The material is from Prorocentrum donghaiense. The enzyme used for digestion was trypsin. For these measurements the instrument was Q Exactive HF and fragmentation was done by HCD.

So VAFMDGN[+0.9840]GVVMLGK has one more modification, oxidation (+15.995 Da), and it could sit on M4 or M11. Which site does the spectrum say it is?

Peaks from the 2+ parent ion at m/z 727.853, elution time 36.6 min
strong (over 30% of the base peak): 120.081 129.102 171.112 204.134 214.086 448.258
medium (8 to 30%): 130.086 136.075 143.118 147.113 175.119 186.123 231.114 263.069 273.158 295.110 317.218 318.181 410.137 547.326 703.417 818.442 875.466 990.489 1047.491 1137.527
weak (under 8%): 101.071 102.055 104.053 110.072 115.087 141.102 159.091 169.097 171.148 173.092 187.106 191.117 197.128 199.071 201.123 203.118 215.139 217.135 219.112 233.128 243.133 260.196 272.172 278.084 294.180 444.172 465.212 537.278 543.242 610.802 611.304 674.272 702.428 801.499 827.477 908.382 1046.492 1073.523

M4, not M11, is consistent with y4 at 448.258, y9 at 875.466 and y10 at 990.489. The modified site is M4, giving VAFM[+15.9949]DGN[+0.9840]GVVMLGK.

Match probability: 99%
Peak assignments: 104.05 is imm M; 120.08 is imm F; 129.10 is y1-H2O; 130.09 is y1-NH3; 143.12 is a2; 147.11 is y1; 171.11 is b2; 186.12 is y2-H2O; 187.11 is y2-NH3; 191.12 is internal-AF-CO; 204.13 is y2; 219.11 is internal-AF; 231.11 is internal-VM; 263.07 is internal-M[+15.9949]D; 295.11 is internal-FM[+15.9949]; 317.22 is y3; 318.18 is b3; 410.14 is internal-FM[+15.9949]D; 448.26 is y4; 465.21 is b4; 547.33 is y5; 703.42 is y7; 818.44 is y8; 875.47 is y9; 908.38 is b9; 990.49 is y10; 1073.52 is y11-CH4SO; 1137.53 is y11